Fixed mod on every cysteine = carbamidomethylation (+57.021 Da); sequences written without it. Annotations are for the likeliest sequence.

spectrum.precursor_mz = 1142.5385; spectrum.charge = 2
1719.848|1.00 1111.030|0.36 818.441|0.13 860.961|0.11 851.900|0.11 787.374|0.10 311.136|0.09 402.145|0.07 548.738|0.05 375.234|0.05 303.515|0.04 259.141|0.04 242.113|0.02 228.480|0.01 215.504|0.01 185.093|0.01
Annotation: 375.234: y_3 +ISR | 818.441: y_8 | 787.374: y_14²⁺ | 185.093: b_2 +(fo)-GV | 242.113: b_3 +G | 402.145: b_4 +C
Interpretation: (fo)-GVGCVPIHNLM(ox)EDAATAEISR
Estimated confidence: 35%
Neutral mass: 2283.062 Da

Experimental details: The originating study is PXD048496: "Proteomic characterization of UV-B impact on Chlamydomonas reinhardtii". Source organism: Chlamydomonas reinhardtii. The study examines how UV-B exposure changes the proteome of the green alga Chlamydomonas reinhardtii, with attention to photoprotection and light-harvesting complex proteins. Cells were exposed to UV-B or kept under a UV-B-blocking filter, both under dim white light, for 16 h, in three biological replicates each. Conditions of this sample: material: cells, membrane-enriched pellet; treatment: control (UV-B blocked); time: 16 h; medium: High Salt Medium. The protease here was trypsin. The instrument in this experiment was Q Exactive HF.